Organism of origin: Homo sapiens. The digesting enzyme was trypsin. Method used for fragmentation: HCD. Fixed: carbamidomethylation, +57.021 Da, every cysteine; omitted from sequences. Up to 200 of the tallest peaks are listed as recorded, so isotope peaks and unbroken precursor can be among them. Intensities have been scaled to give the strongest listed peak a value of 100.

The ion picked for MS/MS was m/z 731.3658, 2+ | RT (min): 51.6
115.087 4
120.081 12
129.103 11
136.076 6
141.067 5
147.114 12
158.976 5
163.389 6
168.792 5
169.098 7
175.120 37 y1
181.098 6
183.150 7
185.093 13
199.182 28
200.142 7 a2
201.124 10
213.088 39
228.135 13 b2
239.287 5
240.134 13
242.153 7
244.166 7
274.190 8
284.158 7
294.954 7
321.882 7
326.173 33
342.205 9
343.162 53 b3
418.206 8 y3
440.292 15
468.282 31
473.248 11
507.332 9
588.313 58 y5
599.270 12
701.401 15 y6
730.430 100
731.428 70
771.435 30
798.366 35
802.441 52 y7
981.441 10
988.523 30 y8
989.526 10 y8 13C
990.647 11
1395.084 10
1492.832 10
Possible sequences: {"LNDMWTIGLQDR": 0.99}
Calculated monoisotopic mass: 1460.7082 Da
Precursor error: +6.0 ppm
Explained intensity: 31%
Backbone bonds with an ion: 8 of 11
Taxon: Homo sapiens
Neutral mass: 1460.717 Da
Stretches of unproven order: L1-N2, G8-L9, Q10-D11